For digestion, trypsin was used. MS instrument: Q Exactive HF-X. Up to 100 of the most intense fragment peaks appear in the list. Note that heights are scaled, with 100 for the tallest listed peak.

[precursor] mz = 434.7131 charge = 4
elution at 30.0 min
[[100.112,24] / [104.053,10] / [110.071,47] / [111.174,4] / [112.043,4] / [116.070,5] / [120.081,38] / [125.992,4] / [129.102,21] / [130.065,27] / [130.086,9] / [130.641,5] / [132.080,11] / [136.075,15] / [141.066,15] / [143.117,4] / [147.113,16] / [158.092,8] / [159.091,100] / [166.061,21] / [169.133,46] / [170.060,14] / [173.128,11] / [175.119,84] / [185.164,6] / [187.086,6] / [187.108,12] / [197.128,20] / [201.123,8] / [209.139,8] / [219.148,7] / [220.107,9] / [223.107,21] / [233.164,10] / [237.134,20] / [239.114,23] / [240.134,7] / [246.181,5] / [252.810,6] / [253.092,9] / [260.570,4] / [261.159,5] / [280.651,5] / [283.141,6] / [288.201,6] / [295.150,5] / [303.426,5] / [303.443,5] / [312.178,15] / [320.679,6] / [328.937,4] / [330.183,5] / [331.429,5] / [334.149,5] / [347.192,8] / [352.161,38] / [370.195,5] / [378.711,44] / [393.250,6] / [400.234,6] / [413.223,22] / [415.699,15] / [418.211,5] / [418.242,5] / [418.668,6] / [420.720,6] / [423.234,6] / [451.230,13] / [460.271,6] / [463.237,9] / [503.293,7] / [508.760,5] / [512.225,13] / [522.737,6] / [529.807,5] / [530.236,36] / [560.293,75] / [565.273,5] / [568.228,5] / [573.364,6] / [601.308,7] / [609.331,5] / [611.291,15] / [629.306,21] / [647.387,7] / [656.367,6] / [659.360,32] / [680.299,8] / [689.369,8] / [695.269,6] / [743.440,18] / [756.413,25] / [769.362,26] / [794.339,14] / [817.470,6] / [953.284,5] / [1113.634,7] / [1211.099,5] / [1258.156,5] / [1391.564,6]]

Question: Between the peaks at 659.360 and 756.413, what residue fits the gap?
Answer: The observed gap, 97.053, agrees with the residue mass of proline (P), 97.053.

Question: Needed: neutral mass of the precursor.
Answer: The neutral mass is 1734.823 Da, from (m/z − 1.00728) × 4.

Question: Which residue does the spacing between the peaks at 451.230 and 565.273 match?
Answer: The match is asparagine (N): gap 114.043, residue mass 114.043.

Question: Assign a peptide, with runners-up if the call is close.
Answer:
- VHDVNDNWPVFTHR (99%)

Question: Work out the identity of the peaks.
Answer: {"159.091": "Imm-W", "175.119": "y1", "560.293": "y4", "110.071": "Imm-H", "169.133": "internal-PV-28", "378.711": "y6(2+)", "352.161": "b3", "120.081": "Imm-F", "530.236": "b9-18(2+)", "659.360": "y5", "756.413": "y6", "239.114": "internal-TH", "413.223": "y3", "237.134": "b2", "197.128": "internal-PV", "312.178": "y2", "794.339": "b7", "451.230": "b4", "253.092": "internal-HD", "463.237": "y7-17(2+)", "209.139": "a2", "680.299": "b6", "158.092": "y1-17", "283.141": "b5(2+)", "252.810": "y6(3+)", "423.234": "a4", "334.149": "b3-18", "330.183": "y5(2+)", "370.195": "y6-17(2+)", "295.150": "y2-17", "280.651": "y4(2+)", "565.273": "b5"}